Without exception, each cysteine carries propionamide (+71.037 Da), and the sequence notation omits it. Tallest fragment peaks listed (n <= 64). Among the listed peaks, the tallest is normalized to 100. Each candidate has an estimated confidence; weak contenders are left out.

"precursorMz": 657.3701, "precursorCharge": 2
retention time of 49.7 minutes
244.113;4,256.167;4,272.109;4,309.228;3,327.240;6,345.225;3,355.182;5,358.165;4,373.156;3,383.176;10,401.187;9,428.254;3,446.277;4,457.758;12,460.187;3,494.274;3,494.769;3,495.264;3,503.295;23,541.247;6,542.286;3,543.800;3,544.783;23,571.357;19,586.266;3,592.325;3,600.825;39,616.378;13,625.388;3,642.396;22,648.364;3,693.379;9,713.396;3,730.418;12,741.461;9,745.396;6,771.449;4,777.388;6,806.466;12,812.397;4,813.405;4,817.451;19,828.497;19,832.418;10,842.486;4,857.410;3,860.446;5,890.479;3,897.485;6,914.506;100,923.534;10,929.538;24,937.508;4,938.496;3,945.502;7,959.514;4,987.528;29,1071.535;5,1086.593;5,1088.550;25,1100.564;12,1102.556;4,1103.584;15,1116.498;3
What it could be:
  IPCTSVAPSLVR [near certain]
Mods: only the fixed ones | Precursor error: +6.3 ppm | Cleavages seen: 7 of 11
Peaks accounted for:
571.36 y5
642.40 y6
741.46 y7
828.50 y8
929.54 y9
1103.58 y10
600.83 y11^2+
648.36 parent-18^2+
373.16 int. PCT
460.19 int. PCTS
Probable co-eluting peptide: NVYMLATTVSSK/2 at m/z 657.35, with y7 693.38, y8 806.47, y9 937.51, y10 1100.56

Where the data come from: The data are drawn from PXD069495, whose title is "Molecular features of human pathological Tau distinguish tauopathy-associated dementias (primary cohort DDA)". Derived from Homo sapiens. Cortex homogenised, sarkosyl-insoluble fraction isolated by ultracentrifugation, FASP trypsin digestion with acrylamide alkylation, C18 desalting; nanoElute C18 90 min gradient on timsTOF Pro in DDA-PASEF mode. Sample details: material: cerebral cortex; clinical group: chronic traumatic encephalopathy; extract: sarkosyl-insoluble fraction. The peptides result from digestion with trypsin. The mass spectrometer used for acquisition was timsTOF Pro.